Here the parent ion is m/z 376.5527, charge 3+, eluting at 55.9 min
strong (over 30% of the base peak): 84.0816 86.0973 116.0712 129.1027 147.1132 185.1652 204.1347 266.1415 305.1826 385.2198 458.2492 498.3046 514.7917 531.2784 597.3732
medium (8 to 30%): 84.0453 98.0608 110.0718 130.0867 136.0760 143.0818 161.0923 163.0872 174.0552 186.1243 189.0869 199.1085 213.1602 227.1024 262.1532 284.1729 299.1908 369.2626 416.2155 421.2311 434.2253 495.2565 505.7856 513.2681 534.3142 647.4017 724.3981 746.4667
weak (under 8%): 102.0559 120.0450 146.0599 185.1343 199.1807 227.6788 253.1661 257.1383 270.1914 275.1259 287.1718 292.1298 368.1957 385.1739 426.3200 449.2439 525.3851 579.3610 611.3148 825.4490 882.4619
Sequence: VIRLDPETGK, probability 99%
Mods: none; Intensity explained: 77%; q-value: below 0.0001; Source protein: Regucalcin (Rgn, Q64374); Protein positions: 224-233; Taxon: Mus musculus; Precursor neutral mass: 1126.636 Da
Marked peaks:
mz,ion
84.0453,E-H2O immonium
84.0816,K-NH3 immonium
86.0973,L/I immonium
102.0559,E immonium
129.1027,y1-H2O
130.0867,y1-NH3
147.1132,y1
185.1343,b3++
185.1652,a2
186.1243,y2-H2O
199.1085,int(PE-CO)
204.1347,y2
213.1602,b2
227.1024,int(PE)
257.1383,y5-H2O++
266.1415,y5++
270.1914,int(IR)
287.1718,y3-H2O
299.1908,b5++
305.1826,y3
369.2626,b3
385.1739,int(PETG)
385.2198,int(RLD)
416.2155,y4-H2O
434.2253,y4
449.2439,y8-H2O++
458.2492,y8++
498.3046,int(IRLD)
505.7856,y9-H2O++
513.2681,y5-H2O
514.7917,y9++
531.2784,y5
579.3610,b5-H2O
597.3732,b5

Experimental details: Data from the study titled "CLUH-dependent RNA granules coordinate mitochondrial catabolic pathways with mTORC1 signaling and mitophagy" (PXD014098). Sample species: Mus musculus. Sample conditions: material: primary hepatocytes; genotype: liver-specific Cluh knockout. Cleavage enzyme: trypsin. The mass spectrometer used was Q Exactive, with HCD as the fragmentation method.